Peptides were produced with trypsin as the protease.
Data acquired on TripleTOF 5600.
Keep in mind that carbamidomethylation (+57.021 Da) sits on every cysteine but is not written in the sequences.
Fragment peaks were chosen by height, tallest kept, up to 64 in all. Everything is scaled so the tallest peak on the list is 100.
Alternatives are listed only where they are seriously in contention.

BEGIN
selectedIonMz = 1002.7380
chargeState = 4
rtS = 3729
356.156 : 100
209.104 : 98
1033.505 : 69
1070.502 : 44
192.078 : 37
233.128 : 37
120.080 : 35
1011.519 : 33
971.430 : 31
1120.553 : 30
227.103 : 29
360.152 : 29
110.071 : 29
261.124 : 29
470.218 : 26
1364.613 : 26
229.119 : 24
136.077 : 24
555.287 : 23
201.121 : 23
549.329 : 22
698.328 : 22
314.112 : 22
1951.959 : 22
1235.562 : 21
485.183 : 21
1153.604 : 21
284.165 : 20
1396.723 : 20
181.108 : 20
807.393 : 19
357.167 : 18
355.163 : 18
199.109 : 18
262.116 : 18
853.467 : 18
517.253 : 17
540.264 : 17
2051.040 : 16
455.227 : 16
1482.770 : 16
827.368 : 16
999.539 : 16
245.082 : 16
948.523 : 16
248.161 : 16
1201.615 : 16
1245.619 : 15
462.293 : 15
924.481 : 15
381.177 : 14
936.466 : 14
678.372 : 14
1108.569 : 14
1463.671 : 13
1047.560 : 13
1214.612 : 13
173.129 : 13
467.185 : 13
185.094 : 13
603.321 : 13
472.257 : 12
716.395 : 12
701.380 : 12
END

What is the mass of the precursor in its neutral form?
A neutral mass of 4006.923 Da follows from (m/z − 1.00728) × 4.

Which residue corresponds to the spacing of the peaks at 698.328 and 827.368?
Gap 129.040: glutamate (E), residue mass 129.043.

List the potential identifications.
1. AHFNLDESGVLSLDRVESVFETVVEDSPEEESTLTK, probability 99%

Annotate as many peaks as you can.
  110.071 H immonium
  120.080 F immonium
  181.108 a_2
  185.094 internal-SP
  199.109 internal-PE-CO
  209.104 b_2
  227.103 internal-PE
  229.119 internal-LD
  248.161 y_2
  462.293 y_4
  470.218 b_4
  472.257 internal-SLDR
  517.253 y_9(2+)
  549.329 y_5
  678.372 y_6
  698.328 b_6
  807.393 y_7
  827.368 b_7
  936.466 y_8
  971.430 b_9
  1033.505 y_9
  1070.502 b_10
  1108.569 b_20(2+)
  1120.553 y_10
  1214.612 b_22-H2O(2+)
  1235.562 y_11
  1364.613 y_12
  1463.671 y_13
  1951.959 b_18-H2O
  2051.040 b_19-H2O

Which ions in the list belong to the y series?
y2, y4, y5, y6, y7, y8, y9, y10, y11, y12 and y13.

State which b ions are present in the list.
b2, b4, b6, b7, b9, b10 and b20.